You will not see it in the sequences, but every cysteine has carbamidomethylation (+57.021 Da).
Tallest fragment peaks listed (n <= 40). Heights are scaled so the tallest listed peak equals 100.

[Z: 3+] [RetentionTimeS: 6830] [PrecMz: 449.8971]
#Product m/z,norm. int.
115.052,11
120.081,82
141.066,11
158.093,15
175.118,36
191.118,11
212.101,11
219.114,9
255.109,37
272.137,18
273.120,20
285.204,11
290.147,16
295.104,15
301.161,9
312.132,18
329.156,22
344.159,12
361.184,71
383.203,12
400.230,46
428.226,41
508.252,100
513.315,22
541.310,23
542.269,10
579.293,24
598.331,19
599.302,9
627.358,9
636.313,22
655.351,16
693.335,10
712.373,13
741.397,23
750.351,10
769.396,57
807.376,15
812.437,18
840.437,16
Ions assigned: internal-GG = 115.052 | immonium F = 120.081 | y1-NH3 = 158.093 | y1 = 175.118 | internal-AF-CO = 191.118 | internal-AF = 219.114 | b2-NH3 = 255.109 | b2 = 272.137 | y2-NH3 = 273.120 | y2 = 290.147 | a3 = 301.161 | b3-NH3 = 312.132 | b3 = 329.156 | y3-NH3 = 344.159 | y3 = 361.184 | a4 = 400.230 | b4 = 428.226 | y4 = 508.252 | a5 = 513.315 | b5 = 541.310 | y5 = 579.293 | b6 = 598.331 | a7 = 627.358 | y6 = 636.313 | b7 = 655.351 | y7 = 693.335 | b8 = 712.373 | a9 = 741.397 | y8 = 750.351 | b9 = 769.396 | y9 = 807.376 | a10 = 812.437 | b10 = 840.437
Peptide matches:
#1 DRGVLGGGGAFADR (confident, 99%)
Modifications: none; Formula: C56H90N20O19; Precursor mass error: +0.3 ppm; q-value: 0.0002; Observed mass: 1346.669 Da; Stretches of unproven order: D1-R2

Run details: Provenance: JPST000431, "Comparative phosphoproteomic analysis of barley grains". The protein sample was treated with trypsin for digestion. These spectra were measured on TripleTOF 5600.